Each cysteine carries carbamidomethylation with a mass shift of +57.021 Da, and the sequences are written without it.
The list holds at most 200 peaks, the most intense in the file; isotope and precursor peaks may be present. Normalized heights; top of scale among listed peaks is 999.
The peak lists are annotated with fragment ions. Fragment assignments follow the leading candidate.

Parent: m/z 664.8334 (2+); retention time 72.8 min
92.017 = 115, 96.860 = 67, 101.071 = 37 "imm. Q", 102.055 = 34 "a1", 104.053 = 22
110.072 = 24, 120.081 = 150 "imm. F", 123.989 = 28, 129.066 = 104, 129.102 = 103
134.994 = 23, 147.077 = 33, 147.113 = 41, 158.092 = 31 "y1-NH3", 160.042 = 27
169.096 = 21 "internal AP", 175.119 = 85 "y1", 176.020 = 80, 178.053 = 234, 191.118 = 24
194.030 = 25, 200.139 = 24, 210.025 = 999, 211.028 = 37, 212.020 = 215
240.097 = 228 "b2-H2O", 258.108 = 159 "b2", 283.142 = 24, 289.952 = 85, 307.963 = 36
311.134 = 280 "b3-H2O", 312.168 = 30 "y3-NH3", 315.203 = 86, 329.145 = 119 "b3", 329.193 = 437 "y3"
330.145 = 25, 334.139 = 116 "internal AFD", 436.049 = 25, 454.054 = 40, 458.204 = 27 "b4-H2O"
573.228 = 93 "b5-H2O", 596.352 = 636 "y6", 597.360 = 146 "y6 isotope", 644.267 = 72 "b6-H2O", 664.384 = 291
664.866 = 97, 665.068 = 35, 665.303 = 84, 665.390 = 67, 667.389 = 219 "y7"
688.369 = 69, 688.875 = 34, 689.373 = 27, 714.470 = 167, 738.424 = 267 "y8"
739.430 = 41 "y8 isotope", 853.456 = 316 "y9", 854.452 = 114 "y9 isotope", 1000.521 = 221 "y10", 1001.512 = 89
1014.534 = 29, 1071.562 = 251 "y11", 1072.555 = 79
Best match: EQAFDAAPAVPGR (0.99)
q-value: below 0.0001 | Organism: Pseudomonas aeruginosa | Observed mass: 1327.652 Da

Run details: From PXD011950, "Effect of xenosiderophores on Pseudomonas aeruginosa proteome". Species sampled: Pseudomonas aeruginosa PAO1. Sample conditions: strain: PAO1; material: cell lysate; medium: iron-starvation medium. Peptides were generated by digestion with trypsin. MS instrument: Q Exactive.